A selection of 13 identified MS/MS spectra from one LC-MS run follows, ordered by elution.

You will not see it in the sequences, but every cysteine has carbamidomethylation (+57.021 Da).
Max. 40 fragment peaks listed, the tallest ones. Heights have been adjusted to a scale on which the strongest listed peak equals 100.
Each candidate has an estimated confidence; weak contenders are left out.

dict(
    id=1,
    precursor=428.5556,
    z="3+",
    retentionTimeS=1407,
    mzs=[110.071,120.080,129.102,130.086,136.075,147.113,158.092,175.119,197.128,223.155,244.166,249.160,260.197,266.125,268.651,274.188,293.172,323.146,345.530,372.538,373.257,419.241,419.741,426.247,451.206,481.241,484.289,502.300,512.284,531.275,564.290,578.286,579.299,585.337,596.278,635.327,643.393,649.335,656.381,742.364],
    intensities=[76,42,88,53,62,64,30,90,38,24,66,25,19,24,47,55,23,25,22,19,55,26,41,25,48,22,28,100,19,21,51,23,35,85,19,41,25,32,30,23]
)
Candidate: NAHQLAM(ox)EVVR
Conf.: confident
Fragment annotation: 110.071 -> Imm-H | 158.092 -> a2 | 175.119 -> y1 | 274.188 -> y2 | 323.146 -> b3 | 373.257 -> y3 | 451.206 -> b4 | 484.289 -> y4-H2O | 502.300 -> y4 | 564.290 -> b5 | 585.337 -> y5-CH4SO | 635.327 -> b6 | 649.335 -> y5

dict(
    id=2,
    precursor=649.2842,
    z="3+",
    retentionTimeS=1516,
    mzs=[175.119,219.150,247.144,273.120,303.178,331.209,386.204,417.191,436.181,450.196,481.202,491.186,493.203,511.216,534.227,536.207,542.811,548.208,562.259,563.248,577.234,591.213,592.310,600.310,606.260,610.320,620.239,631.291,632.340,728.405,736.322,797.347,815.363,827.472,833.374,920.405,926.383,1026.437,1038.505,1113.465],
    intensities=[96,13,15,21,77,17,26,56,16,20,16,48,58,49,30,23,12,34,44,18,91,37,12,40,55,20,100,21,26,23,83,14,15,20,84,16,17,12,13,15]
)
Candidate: AGEGPVVEDGDSPSSGSDQR
Conf.: probable
Fragment annotation: 175.119 -> y1 | 273.120 -> y5-NH3 2+ | 303.178 -> y2 | 417.191 -> y8 2+ | 562.259 -> y5 | 592.310 -> b7-H2O | 610.320 -> b7 | 736.322 -> y7 | 815.363 -> y8-H2O | 833.374 -> y8 | 920.405 -> y9 | 1026.437 -> b11 | 1113.465 -> b12

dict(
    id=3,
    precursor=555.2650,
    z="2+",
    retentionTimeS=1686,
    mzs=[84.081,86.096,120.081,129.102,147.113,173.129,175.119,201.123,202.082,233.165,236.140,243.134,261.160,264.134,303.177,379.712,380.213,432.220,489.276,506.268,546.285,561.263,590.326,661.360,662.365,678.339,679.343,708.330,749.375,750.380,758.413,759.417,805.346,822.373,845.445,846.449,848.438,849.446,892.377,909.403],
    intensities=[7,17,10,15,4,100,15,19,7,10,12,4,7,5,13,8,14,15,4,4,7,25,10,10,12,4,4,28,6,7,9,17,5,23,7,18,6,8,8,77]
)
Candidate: SLSNFEEQR
Conf.: confident
Fragment annotation: 86.096 -> Imm-L/I | 120.081 -> Imm-F | 173.129 -> a2 | 175.119 -> y1 | 201.123 -> b2 | 202.082 -> int. SN | 303.177 -> y2 | 432.220 -> y3 | 561.263 -> y4 | 708.330 -> y5 | 805.346 -> y6-NH3 | 822.373 -> y6 | 892.377 -> y7-NH3 | 909.403 -> y7

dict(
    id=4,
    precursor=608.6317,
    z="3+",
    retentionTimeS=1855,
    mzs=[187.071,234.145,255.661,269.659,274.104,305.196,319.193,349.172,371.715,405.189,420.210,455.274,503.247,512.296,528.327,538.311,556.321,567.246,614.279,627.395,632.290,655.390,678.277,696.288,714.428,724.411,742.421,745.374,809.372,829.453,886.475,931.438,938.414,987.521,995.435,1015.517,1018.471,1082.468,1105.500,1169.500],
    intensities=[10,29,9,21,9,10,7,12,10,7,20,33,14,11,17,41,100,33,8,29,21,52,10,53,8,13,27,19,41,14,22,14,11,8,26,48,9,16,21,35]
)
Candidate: RLGQTVSSGELEM(ox)ADSK
Conf.: confident
Fragment annotation: 187.071 -> int. GE | 234.145 -> y2 | 269.659 -> b5-H2O 2+ | 274.104 -> int. SGE | 319.193 -> b6-H2O 2+ | 349.172 -> y3 | 371.715 -> b7 2+ | 405.189 -> y7 2+ | 420.210 -> y4 | 455.274 -> b4 | 503.247 -> y5-CH4SO | 528.327 -> a5 | 538.311 -> b5-H2O | 556.321 -> b5 | 567.246 -> y5 | 627.395 -> a6 | 632.290 -> y6-CH4SO | 655.390 -> b6 | 678.277 -> y6-H2O | 696.288 -> y6 | 714.428 -> a7 | 724.411 -> b7-H2O | 742.421 -> b7 | 745.374 -> y7-CH4SO | 809.372 -> y7 | 829.453 -> b8 | 886.475 -> b9 | 931.438 -> y9-CH4SO | 938.414 -> y8 | 987.521 -> a10 | 995.435 -> y9 | 1015.517 -> b10 | 1018.471 -> y10-CH4SO | 1082.468 -> y10 | 1105.500 -> y11-CH4SO | 1169.500 -> y11

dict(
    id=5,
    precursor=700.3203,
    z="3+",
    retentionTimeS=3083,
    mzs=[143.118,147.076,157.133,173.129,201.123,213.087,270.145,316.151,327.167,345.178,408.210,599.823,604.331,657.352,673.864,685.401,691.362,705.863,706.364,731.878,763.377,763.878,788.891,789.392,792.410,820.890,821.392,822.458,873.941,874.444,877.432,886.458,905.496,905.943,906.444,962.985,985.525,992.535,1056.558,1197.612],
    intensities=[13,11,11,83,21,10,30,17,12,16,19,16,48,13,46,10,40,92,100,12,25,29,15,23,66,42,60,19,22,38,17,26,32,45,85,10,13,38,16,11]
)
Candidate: SLDAEDTCNTSLTSPVSSSK
Conf.: probable
Fragment annotation: 173.129 -> a2 | 201.123 -> b2 | 316.151 -> b3 | 408.210 -> y4 | 604.331 -> y6 | 691.362 -> y7 | 792.410 -> y8 | 905.496 -> y9 | 992.535 -> y10
Likely also present: SSLGLDDPDAAAVHM(ox)EIGRK/3 at m/z 700.01, with 345.178 -> b4 | 886.458 -> y7 | 985.525 -> y8 | 1056.558 -> y9

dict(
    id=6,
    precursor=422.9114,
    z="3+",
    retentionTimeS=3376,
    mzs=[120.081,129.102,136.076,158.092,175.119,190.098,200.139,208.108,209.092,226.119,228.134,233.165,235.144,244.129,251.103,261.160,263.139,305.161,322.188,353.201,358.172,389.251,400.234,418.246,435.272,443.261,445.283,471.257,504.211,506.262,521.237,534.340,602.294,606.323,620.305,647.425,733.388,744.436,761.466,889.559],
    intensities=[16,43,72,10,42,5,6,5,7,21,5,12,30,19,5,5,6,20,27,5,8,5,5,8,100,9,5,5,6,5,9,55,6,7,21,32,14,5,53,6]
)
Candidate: VYDKNIVLFR
Conf.: confident
Fragment annotation: 120.081 -> Imm-F | 136.076 -> Imm-Y | 158.092 -> y1-NH3 | 175.119 -> y1 | 200.139 -> int. NI-CO | 228.134 -> int. NI | 233.165 -> int. LF-CO | 235.144 -> a2 | 244.129 -> int. DK | 261.160 -> int. LF | 263.139 -> b2 | 305.161 -> y2-NH3 | 322.188 -> y2 | 358.172 -> int. DKN | 418.246 -> y3-NH3 | 435.272 -> y3 | 445.283 -> y7 2+ | 471.257 -> int. DKNI | 506.262 -> b4 | 521.237 -> int. YDKN | 534.340 -> y4 | 602.294 -> b5-H2O | 620.305 -> b5 | 647.425 -> y5 | 733.388 -> b6 | 744.436 -> y6-NH3 | 761.466 -> y6 | 889.559 -> y7

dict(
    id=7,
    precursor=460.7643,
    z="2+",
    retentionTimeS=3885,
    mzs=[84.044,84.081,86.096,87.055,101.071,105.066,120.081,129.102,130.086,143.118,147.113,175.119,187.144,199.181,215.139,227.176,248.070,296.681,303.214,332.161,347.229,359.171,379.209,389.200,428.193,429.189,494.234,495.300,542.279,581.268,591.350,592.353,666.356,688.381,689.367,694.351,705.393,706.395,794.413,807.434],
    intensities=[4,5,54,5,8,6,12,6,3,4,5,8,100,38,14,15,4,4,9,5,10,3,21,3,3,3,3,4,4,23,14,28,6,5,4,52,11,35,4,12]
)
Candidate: ILLSDFGR
Conf.: confident
Fragment annotation: 86.096 -> Imm-L/I | 120.081 -> Imm-F | 175.119 -> y1 | 199.181 -> a2 | 227.176 -> b2 | 379.209 -> y3 | 494.234 -> y4 | 581.268 -> y5 | 694.351 -> y6 | 807.434 -> y7

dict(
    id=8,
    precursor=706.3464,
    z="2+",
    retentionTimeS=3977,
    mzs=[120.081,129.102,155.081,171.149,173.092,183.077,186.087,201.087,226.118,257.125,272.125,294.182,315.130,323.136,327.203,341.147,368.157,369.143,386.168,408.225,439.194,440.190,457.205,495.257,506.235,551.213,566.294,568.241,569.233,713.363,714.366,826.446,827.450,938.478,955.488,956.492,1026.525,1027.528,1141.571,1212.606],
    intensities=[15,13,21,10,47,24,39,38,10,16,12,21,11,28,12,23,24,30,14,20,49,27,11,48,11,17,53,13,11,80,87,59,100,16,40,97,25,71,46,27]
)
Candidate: EAANAELFASNFK
Conf.: confident
Fragment annotation: 120.081 -> Imm-F | 129.102 -> y1-H2O | 173.092 -> a2 | 183.077 -> b2-H2O | 186.087 -> int. AN | 201.087 -> b2 | 257.125 -> int. AAN | 272.125 -> b3 | 294.182 -> y2 | 315.130 -> int. NAE | 368.157 -> b4-H2O | 369.143 -> b4-NH3 | 386.168 -> b4 | 408.225 -> y3 | 439.194 -> b5-H2O | 457.205 -> b5 | 495.257 -> y4 | 566.294 -> y5 | 568.241 -> b6-H2O | 713.363 -> y6 | 826.446 -> y7 | 955.488 -> y8 | 1026.525 -> y9

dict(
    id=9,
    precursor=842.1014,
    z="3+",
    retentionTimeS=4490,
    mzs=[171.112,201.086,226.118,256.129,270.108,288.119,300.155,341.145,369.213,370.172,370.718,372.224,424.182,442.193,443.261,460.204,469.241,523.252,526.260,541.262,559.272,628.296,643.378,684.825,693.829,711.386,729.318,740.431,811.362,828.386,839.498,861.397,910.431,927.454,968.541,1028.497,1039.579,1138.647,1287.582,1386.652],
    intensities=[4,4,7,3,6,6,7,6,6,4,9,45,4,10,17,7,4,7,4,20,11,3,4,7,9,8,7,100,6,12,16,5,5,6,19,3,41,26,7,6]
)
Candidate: ADTATVSNTGPSANVVAEVPSIAPQK
Conf.: confident
Fragment annotation: 171.112 -> int. VA | 201.086 -> int. AE | 226.118 -> int. PQ | 256.129 -> int. TGP | 270.108 -> b3-H2O | 288.119 -> b3 | 300.155 -> int. VAE | 341.145 -> b4-H2O | 369.213 -> int. PSIA | 370.172 -> int. NTGP | 370.718 -> y7 2+ | 372.224 -> y3 | 442.193 -> b5-H2O | 443.261 -> y4 | 460.204 -> b5 | 469.241 -> int. PSANV | 541.262 -> b6-H2O | 559.272 -> b6 | 628.296 -> b7-H2O | 643.378 -> y6 | 740.431 -> y7 | 839.498 -> y8 | 861.397 -> b9 | 968.541 -> y9 | 1039.579 -> y10 | 1138.647 -> y11 | 1287.582 -> b14 | 1386.652 -> b15

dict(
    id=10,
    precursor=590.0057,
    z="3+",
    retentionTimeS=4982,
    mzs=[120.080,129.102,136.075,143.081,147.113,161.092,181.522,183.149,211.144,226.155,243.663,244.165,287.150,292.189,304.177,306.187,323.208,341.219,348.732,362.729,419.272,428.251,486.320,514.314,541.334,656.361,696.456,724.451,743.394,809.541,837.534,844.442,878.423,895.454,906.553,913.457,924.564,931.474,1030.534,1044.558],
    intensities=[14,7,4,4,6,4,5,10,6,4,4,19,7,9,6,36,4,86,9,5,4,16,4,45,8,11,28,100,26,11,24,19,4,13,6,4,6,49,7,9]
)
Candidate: FRPLPLLSTSDLSPPK
Conf.: confident
Fragment annotation: 120.080 -> Imm-F | 129.102 -> y1-H2O | 147.113 -> y1 | 183.149 -> int. PL-CO | 211.144 -> int. PL | 226.155 -> y2-H2O | 244.165 -> y2 | 287.150 -> b2-NH3 | 304.177 -> b2 | 306.187 -> b5 2+ | 323.208 -> y3-H2O | 341.219 -> y3 | 362.729 -> b6 2+ | 419.272 -> b7 2+ | 428.251 -> y4 | 486.320 -> a4 | 514.314 -> b4 | 541.334 -> y5 | 656.361 -> y6 | 696.456 -> a6 | 724.451 -> b6 | 743.394 -> y7 | 809.541 -> a7 | 837.534 -> b7 | 844.442 -> y8 | 906.553 -> b8-H2O | 913.457 -> y9-H2O | 924.564 -> b8 | 931.474 -> y9 | 1044.558 -> y10

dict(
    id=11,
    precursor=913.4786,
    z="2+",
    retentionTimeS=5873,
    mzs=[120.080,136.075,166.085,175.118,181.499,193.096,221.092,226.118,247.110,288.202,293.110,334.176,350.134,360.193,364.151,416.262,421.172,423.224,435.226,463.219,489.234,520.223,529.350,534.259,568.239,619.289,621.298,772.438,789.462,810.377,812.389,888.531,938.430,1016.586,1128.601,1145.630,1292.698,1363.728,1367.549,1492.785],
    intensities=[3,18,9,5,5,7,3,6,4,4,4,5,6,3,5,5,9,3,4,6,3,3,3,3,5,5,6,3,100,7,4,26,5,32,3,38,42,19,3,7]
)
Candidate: IGYEAFEQVPYLQIR
Conf.: confident
Fragment annotation: 120.080 -> Imm-F | 136.075 -> Imm-Y | 175.118 -> y1 | 193.096 -> int. GY-CO | 221.092 -> int. GY | 288.202 -> y2 | 334.176 -> b3 | 350.134 -> int. GYE | 360.193 -> int. VPY | 364.151 -> int. YEA | 416.262 -> y3 | 421.172 -> int. GYEA | 435.226 -> a4 | 463.219 -> b4 | 529.350 -> y4 | 534.259 -> b5 | 772.438 -> y6-NH3 | 789.462 -> y6 | 810.377 -> b7 | 888.531 -> y7 | 938.430 -> b8 | 1016.586 -> y8 | 1128.601 -> y9-NH3 | 1145.630 -> y9 | 1292.698 -> y10 | 1363.728 -> y11 | 1492.785 -> y12

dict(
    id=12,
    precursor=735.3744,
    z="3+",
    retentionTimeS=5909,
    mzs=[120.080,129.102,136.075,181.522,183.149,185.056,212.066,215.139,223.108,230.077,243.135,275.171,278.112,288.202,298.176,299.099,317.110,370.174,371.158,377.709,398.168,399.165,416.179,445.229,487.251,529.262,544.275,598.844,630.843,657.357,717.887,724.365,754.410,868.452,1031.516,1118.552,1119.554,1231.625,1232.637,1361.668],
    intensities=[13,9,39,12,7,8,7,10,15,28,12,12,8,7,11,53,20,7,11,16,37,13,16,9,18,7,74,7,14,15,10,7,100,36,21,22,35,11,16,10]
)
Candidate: DNSVITTLELSYNPIGPDGAK
Conf.: confident
Fragment annotation: 129.102 -> y1-H2O | 136.075 -> Imm-Y | 212.066 -> b2-H2O | 215.139 -> int. IT | 230.077 -> b2 | 243.135 -> int. LE | 275.171 -> y3 | 278.112 -> int. YN | 299.099 -> b3-H2O | 317.110 -> b3 | 377.709 -> y8 2+ | 398.168 -> b4-H2O | 416.179 -> b4 | 445.229 -> int. TTLE | 487.251 -> y5 | 529.262 -> b5 | 544.275 -> y6 | 657.357 -> y7 | 754.410 -> y8 | 868.452 -> y9 | 1031.516 -> y10 | 1118.552 -> y11 | 1231.625 -> y12 | 1232.637 -> y12 isotope

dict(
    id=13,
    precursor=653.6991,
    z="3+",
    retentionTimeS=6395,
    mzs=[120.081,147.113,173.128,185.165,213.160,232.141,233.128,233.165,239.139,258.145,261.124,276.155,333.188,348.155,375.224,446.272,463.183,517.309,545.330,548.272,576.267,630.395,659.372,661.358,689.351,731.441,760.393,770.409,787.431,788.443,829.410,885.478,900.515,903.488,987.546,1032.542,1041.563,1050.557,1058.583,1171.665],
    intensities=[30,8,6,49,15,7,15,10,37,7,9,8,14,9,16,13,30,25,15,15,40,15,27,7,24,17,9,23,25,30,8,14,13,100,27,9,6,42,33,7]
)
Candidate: IVPYSDLIASLQNGIVEK
Conf.: confident
Fragment annotation: 147.113 -> y1 | 185.165 -> a2 | 213.160 -> b2 | 258.145 -> y2-H2O | 276.155 -> y2 | 348.155 -> int. PYS | 375.224 -> y3 | 463.183 -> int. PYSD | 545.330 -> y5 | 576.267 -> int. PYSDL | 659.372 -> y6 | 689.351 -> int. PYSDLI | 770.409 -> b7-H2O | 787.431 -> y7 | 900.515 -> y8 | 987.546 -> y9 | 1041.563 -> b10-H2O | 1058.583 -> y10 | 1171.665 -> y11

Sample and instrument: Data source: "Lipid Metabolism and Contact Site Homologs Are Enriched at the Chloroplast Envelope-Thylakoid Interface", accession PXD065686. organism=Lathyrus oleraceus. Experimental condition: material: chloroplast membrane fraction; extract: sucrose gradient membrane fraction, in-gel tryptic digest. Digestion was done with trypsin. These spectra were measured on Orbitrap Eclipse.